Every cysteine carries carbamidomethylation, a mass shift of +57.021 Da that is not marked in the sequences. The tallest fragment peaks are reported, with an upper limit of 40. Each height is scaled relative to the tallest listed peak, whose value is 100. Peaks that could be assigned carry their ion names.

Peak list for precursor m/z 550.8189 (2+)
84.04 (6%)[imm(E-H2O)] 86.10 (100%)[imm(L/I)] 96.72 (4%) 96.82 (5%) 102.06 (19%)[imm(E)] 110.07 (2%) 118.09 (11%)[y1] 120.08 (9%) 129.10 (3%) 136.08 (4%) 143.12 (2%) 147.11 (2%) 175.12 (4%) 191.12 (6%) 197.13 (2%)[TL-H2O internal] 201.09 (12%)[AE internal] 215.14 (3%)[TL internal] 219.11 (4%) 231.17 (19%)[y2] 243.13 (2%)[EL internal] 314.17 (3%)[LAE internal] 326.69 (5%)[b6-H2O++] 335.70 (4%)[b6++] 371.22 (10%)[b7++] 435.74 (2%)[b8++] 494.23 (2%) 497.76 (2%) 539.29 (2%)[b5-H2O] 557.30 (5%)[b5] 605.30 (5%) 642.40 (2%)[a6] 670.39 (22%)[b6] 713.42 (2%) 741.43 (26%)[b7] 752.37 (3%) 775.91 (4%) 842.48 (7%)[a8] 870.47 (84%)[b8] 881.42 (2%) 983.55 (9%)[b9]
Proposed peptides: {"RLDATLAELV": "99%"}
Molecular formula: C48H85N13O16 | Intensity explained: 84% | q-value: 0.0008 | Precursor neutral mass: 1099.623 Da

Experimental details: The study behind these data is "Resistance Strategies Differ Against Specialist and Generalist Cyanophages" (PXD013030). Sample conditions: organism: Synechococcus; treatment: uninfected. The proteins underwent trypsin digestion. Acquisition: HCD on Q Exactive.